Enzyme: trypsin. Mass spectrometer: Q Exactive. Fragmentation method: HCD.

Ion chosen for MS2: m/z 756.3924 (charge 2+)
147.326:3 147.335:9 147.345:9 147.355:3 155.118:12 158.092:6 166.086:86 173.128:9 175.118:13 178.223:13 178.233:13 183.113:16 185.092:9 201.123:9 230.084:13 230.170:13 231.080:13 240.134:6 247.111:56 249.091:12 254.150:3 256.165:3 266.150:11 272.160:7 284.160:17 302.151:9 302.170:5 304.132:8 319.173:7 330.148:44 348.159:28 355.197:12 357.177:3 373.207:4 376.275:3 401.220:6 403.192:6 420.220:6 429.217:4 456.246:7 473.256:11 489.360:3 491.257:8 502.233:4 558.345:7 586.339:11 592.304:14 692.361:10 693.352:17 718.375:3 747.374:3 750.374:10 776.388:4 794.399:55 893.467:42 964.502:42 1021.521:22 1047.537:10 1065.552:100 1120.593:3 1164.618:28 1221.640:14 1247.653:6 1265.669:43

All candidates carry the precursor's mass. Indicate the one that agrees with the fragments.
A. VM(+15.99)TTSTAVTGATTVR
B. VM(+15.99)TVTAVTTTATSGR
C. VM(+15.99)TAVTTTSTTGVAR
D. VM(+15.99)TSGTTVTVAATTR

Option B.

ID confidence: 0.99
Fragment ions:
y1-17 158.092
int TV-28 173.128
y1 175.118
b2-64 183.113
int TV 201.123
int M(+15.99)T-18 231.080
b2 247.111
int M(+15.99)T 249.091
int VTA-18 254.150
int VTA 272.160
b3-64 284.160
int TVT 302.170
y3 319.173
b3-18 330.148
b3 348.159
int TVTA 373.207
y4-17 403.192
y4 420.220
b4-18 429.217
y5 491.257
y6 592.304
y7 693.352
b7 718.375
y8-18 776.388
y8 794.399
y9 893.467
y10 964.502
b10 1021.521
y11-18 1047.537
y11 1065.552
y12 1164.618
y13-18 1247.653
y13 1265.669